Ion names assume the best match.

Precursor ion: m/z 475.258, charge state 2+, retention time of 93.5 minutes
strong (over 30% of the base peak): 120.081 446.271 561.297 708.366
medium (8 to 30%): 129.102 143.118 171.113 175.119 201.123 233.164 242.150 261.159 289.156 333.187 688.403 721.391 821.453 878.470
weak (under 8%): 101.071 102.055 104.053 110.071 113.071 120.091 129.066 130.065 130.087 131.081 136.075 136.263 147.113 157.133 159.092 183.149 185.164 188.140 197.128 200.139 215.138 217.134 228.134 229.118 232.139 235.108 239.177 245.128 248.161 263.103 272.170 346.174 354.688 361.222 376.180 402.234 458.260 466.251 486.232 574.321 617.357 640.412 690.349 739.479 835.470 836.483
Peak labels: 708.366: y6 | 561.297: y5 | 120.081: imm F | 446.271: y4 | 242.150: b3 | 233.164: internal LF-CO | 261.159: internal LF | 333.187: y3 | 201.123: internal DL-CO | 175.119: y1 | 143.118: internal GL-CO | 171.113: internal GL | 821.453: y7 | 878.470: y8 | 197.128: internal LT-H2O | 232.139: y2 | 129.066: b2 | 101.071: a2 | 263.103: internal FD | 466.251: parent-H2O 2+ | 235.108: internal FD-CO | 229.118: internal DL | 486.232: b5-H2O | 690.349: y6-H2O | 215.138: internal LT | 354.688: y6 2+ | 346.174: y6-NH3 2+
Peptide call: AGLFDLTGR
Reliability: 0.99
Bond coverage: 8 of 8 | Measured neutral mass: 948.501 Da

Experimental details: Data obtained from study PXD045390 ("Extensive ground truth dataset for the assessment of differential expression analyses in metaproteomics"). The proteins had been digested by trypsin. Which instrument and fragmentation? Orbitrap Exploris 480 and HCD.